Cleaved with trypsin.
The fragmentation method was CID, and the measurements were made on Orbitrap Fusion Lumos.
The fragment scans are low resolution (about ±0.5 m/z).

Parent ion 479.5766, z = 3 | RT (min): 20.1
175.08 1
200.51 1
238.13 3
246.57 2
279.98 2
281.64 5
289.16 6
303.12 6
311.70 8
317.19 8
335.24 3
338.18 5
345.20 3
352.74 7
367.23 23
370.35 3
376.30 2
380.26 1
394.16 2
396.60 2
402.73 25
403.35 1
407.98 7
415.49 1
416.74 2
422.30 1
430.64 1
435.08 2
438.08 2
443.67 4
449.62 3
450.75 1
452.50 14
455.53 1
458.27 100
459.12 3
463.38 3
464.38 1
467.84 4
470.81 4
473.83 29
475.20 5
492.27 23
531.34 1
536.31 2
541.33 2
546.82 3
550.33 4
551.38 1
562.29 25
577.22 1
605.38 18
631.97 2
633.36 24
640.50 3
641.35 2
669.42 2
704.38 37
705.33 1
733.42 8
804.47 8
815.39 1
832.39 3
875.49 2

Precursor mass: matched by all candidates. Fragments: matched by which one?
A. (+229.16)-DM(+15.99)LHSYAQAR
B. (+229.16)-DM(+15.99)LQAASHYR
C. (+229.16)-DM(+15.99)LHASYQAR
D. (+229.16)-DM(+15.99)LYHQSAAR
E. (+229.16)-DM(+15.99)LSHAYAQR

B fits best.

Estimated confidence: high, 99%
Interpreted peaks: {"y2+": 338.18, "y3++": 238.13, "y4+": 562.29, "y4++": 281.64, "y5+": 633.36, "y6+": 704.38, "y6++": 352.74, "y7+": 832.39, "y7++": 416.74, "y9++": 546.82, "b1+": 345.20, "b2+": 492.27, "b3+": 605.38, "b4+": 733.42, "b4++": 367.23, "b5+": 804.47, "b5++": 402.73, "b6+": 875.49, "b8++": 550.33, "b9++": 631.97, "y3-NH3+": 458.27, "y3-NH3+ 13C": 459.12, "y6+ 13C": 705.33}